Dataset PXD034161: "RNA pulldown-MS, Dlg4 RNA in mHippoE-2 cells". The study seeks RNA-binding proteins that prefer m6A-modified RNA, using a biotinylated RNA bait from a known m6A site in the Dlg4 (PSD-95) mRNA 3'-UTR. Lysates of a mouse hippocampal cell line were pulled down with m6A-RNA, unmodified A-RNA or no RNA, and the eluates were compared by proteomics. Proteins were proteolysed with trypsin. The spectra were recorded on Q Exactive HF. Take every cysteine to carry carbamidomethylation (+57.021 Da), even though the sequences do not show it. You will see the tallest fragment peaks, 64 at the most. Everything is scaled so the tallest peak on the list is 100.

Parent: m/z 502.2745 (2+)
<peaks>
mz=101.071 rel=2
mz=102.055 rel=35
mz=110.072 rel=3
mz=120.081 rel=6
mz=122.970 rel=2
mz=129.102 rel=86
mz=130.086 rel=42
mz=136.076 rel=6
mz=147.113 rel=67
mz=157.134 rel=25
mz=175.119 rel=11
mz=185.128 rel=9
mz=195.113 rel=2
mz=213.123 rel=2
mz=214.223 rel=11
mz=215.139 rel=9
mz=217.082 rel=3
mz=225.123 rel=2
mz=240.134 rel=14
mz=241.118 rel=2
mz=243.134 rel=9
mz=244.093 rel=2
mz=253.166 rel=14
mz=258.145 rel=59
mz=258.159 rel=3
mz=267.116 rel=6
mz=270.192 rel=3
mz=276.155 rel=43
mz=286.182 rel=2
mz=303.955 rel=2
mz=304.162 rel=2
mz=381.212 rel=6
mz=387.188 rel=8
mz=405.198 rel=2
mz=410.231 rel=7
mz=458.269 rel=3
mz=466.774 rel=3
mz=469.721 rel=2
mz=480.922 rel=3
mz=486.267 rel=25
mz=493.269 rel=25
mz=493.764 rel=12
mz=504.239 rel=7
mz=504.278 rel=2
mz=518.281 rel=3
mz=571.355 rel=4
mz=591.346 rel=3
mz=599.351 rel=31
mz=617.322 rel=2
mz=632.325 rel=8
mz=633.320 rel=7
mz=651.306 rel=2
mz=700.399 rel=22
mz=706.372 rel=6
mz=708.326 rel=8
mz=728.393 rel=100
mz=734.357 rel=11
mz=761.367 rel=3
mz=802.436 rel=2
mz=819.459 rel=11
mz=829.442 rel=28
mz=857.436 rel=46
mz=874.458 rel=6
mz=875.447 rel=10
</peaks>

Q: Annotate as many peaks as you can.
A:
mz,ion
147.113,y1 +K
276.155,y2 +E
405.198,y3 +E
518.281,y4 +L
734.357,y6 +SE
270.192,b2 +LR
486.267,b4 +SE
599.351,b5 +L
728.393,b6 +E
857.436,b7 +E
129.102,y1-H2O
130.086,y1-NH3
258.145,y2-H2O
387.188,y3-H2O
253.166,b2-NH3
458.269,a4
571.355,a5
700.399,a6
829.442,a7
493.269,parent-H2O++
493.764,parent-NH3++
215.139,int. EL-CO
217.082,int. SE
225.123,int. EL-H2O
243.134,int. EL
102.055,immonium E

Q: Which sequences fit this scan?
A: LRSELEEK (confidence 0.98)

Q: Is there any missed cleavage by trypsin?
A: Count: 1. Location: after R2.